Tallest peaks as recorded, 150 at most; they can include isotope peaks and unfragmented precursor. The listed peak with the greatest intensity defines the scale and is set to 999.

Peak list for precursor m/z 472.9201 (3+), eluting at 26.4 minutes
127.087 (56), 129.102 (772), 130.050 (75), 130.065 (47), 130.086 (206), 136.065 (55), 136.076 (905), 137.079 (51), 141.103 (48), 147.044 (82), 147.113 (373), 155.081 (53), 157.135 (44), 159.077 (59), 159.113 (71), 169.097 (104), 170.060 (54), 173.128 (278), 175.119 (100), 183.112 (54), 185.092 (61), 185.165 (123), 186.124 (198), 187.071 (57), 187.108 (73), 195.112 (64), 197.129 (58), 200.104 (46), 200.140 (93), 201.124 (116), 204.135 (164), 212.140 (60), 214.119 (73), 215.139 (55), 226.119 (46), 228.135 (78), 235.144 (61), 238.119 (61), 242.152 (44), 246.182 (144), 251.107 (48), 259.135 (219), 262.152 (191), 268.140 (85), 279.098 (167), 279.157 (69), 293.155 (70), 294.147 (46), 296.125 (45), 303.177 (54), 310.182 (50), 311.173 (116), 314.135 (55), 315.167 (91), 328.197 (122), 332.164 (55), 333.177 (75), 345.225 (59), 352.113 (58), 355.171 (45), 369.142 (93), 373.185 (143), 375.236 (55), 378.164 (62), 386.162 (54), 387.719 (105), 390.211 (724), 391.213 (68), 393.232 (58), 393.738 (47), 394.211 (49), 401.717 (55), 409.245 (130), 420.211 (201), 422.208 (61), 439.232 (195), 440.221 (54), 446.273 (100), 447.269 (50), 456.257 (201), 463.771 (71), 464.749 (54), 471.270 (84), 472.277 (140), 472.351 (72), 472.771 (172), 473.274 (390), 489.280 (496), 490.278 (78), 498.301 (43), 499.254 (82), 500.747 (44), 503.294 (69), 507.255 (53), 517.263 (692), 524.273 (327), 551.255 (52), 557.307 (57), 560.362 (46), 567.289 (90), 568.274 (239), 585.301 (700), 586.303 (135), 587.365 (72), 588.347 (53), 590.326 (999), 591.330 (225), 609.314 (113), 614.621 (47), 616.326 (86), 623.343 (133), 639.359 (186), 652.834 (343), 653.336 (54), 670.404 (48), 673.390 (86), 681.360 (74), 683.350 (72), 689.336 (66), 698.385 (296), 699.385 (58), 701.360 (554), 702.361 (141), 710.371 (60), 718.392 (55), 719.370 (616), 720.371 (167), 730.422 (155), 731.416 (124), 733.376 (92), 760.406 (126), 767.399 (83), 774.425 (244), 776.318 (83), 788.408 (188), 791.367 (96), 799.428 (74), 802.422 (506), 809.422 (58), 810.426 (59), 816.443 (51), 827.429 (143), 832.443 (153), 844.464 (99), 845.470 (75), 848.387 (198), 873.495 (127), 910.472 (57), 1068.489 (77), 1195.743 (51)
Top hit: KAQQELETVQRS
Probability correct: 0.99
Mass error: +1.1 ppm; Bonds covered: 9 of 11; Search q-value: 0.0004
Labelled peaks: 262.152 [y2], 390.211 [y3], 489.280 [y4], 590.326 [y5], 719.370 [y6], 609.314 [y10(2+)], 200.140 [b2], 328.197 [b3], 456.257 [b4], 585.301 [b5], 293.155 [b5(2+)], 698.385 [b6], 827.429 [b7], 373.185 [y3-17], 471.270 [y4-18], 701.360 [y6-18], 183.112 [b2-17], 311.173 [b3-17], 439.232 [b4-17], 567.289 [b5-18], 568.274 [b5-17], 681.360 [b6-17], 809.422 [b7-18], 910.472 [b8-18], 557.307 [a5], 799.428 [a7], 499.254 [internal QQEL], 391.213 [y3+i], 586.303 [b5+i], 591.330 [y5+i], 699.385 [b6+i], 702.361 [y6-18+i], 720.371 [y6+i], 810.426 [b7-18+i]

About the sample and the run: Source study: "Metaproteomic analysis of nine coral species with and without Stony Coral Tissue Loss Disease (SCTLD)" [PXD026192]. The sample: organism: Pseudodiploria strigosa; material: coral nubbin (tissue with skeleton). Digested with trypsin. Run on Orbitrap Fusion Lumos.